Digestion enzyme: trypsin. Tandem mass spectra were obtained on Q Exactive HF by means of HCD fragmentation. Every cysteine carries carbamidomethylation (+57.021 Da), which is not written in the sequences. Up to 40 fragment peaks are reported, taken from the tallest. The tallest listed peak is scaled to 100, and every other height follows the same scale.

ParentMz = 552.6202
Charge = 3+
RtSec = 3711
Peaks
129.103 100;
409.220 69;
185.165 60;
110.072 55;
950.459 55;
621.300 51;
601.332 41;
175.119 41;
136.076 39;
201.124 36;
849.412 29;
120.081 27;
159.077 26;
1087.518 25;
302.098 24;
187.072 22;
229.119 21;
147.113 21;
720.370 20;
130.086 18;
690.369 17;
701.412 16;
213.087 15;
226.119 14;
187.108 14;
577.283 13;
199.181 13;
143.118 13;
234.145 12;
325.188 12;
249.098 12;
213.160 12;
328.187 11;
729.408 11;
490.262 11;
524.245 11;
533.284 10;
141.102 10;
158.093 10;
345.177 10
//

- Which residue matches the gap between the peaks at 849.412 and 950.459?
  A gap of 101.047 fits threonine (T), residue mass 101.048.

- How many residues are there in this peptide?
  14 residues long.

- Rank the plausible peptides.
    IVDLQHTEVPDAYR	very high

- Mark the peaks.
  175.119 (y1), 409.220 (y3), 524.245 (y4), 621.300 (y5), 720.370 (y6), 849.412 (y7), 950.459 (y8), 1087.518 (y9), 213.160 (b2), 328.187 (b3), 158.093 (y1-NH3), 185.165 (a2), 159.077 (DA-CO internal), 187.072 (DA internal), 201.124 (DL-CO internal), 213.087 (PD internal), 229.119 (DL internal), 110.072 (imm. H), 136.076 (imm. Y)

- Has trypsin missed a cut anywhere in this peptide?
  No.

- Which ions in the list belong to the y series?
  y1, y3, y4, y5, y6, y7, y8 and y9.

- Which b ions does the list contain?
  b2 and b3.